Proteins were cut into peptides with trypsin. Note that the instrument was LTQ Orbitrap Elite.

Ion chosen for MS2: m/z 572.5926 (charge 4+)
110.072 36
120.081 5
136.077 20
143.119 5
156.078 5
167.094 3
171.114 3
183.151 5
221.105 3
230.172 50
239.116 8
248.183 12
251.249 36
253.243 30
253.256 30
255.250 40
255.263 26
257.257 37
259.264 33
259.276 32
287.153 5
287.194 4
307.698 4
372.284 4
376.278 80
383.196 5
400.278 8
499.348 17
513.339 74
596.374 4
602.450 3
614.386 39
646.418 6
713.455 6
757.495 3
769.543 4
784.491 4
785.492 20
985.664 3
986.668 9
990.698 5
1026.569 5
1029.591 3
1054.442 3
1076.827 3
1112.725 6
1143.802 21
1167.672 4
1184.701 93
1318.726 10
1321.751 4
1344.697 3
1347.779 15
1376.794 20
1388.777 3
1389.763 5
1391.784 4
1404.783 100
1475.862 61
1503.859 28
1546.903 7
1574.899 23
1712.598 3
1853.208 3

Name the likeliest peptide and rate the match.
(tmt)-GLVFRPIGDYGVAVTHK(tmt)
Certainty: 99%

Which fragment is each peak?
immonium H at 110.072, immonium F at 120.081, immonium Y at 136.077, int. IG-CO at 143.119, int. IG at 171.114, int. TH-H2O at 221.105, whole tag at 230.172, int. TH at 239.116, b(1) at 287.194, y(3)++ at 307.698, a(2) at 372.284, y(1) at 376.278, int. PIGD at 383.196, b(2) at 400.278, b(3) at 499.348, y(2) at 513.339, y(3)-H2O at 596.374, y(3) at 614.386, b(4) at 646.418, y(4) at 713.455, y(5) at 784.491, b(5)-NH3 at 785.492, b(9)-NH3 at 1167.672, b(9) at 1184.701, b(10) at 1347.779, a(11) at 1376.794, y(11) at 1388.777, b(11) at 1404.783, a(12) at 1475.862, b(12) at 1503.859, a(13) at 1546.903, b(13) at 1574.899

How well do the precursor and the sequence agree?
The computed m/z is 572.5886; the error is therefore +6.9 ppm.

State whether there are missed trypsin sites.
Zero missed sites.

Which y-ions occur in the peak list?
y1, y2, y3, y4, y5 and y11.